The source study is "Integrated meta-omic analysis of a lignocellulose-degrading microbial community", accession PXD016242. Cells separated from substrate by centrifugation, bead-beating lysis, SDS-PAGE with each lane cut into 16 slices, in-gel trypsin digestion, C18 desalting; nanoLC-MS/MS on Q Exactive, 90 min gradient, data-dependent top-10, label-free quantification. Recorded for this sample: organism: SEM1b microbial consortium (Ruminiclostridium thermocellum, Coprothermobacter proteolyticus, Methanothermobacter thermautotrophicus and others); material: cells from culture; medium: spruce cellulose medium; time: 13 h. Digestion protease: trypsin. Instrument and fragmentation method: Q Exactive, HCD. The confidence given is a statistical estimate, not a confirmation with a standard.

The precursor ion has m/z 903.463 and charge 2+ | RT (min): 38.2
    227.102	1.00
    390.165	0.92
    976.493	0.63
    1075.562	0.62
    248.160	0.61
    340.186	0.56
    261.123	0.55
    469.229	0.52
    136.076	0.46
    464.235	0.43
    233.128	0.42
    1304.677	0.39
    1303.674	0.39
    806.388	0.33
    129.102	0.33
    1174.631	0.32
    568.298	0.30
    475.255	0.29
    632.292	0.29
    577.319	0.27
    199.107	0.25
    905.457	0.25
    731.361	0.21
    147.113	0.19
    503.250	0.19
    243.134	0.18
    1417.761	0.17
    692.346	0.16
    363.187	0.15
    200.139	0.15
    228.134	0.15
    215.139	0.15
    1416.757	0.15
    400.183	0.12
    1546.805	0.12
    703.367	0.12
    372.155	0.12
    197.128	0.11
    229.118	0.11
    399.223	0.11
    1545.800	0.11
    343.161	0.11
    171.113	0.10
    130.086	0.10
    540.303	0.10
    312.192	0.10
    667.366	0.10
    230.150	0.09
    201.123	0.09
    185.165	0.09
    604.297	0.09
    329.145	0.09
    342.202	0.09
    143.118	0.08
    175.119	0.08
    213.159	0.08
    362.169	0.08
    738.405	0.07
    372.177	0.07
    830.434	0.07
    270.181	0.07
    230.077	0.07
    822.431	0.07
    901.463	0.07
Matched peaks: y(1)-H2O at 129.10, y(1)-NH3 at 130.09, imm Y at 136.08, internal VA-CO at 143.12, y(1) at 147.11, internal VA at 171.11, internal IT-H2O at 197.13, internal PE-CO at 199.11, internal EV-CO at 201.12, internal IT at 215.14, internal PE at 227.10, internal EV at 229.12, internal ND at 230.08, y(2)-H2O at 230.15, a(2) at 233.13, internal EI at 243.13, y(2) at 248.16, b(2) at 261.12, internal VVA at 270.18, internal VND at 329.15, internal PEI at 340.19, internal IEV at 342.20, internal NDI at 343.16, a(3) at 362.17, y(3) at 363.19, b(3)-H2O at 372.16, internal EIE at 372.18, b(3) at 390.17, internal EVVA at 399.22, internal AVND at 400.18, y(4) at 464.24, internal PEIE at 469.23, a(4) at 475.26, b(4) at 503.25, internal PEIEV at 568.30, y(5) at 577.32, a(5) at 604.30, b(5) at 632.29, internal PEIEVV at 667.37, y(6) at 692.35, a(6) at 703.37, b(6) at 731.36, y(7) at 806.39, b(7) at 830.43, b(8) at 901.46, y(8) at 905.46, y(9) at 976.49, y(10) at 1075.56, y(11) at 1174.63, y(12) at 1303.67, y(12) iso1 at 1304.68, y(13) at 1416.76, y(13) iso1 at 1417.76, y(14) at 1545.80, y(14) iso1 at 1546.81
Top hit: YPEIEVVAVNDITDTK - 0.99
Chemical formula: C80H128N18O29
Calculated mass: 1804.9095 Da
Matched intensity: 94%
Bonds covered: 14 of 15
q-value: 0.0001
Protein's organism: Coprothermobacter proteolyticus